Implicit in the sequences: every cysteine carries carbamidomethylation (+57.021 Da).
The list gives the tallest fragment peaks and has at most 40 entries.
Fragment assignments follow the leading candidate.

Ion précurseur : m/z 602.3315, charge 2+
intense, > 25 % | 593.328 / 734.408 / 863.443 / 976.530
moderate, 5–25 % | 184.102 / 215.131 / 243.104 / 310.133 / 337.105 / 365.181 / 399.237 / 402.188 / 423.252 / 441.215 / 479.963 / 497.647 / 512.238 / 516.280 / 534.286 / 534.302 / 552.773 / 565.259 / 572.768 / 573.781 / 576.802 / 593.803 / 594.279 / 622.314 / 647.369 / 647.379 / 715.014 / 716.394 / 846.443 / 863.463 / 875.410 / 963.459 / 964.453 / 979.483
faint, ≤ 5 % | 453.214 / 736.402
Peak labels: 534.286 = y5; 647.369 = y6 +L; 734.408 = y7 +S; 863.443 = y8 +E; 976.530 = y9 +I; 516.280 = y5-H2O; 716.394 = y7-H2O; 593.328 = precursor-H2O++
Proposed sequence: QVIESLATSQK
Match probability: 99%
Other candidates: none close
Modified residues: none; Error: -1.8 ppm; Intensity explained: 58%; Cleavages seen: 5 of 10; From protein: DUF1015 domain-containing protein (NEF87_003666, A0ABY6HV41); Location: 172-182; Protein's organism: Candidatus Lokiarchaeum

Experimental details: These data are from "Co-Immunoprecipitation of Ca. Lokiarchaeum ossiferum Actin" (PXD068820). The biological source of the sample is Candidatus Lokiarchaeum ossiferum. Conditions of this sample: material: formaldehyde-crosslinked cell lysate; treatment: anti-Lokiactin antibody pull-down; extract: immunoprecipitation, on-bead digest. Cleavage enzyme: trypsin. For these measurements the instrument was timsTOF HT.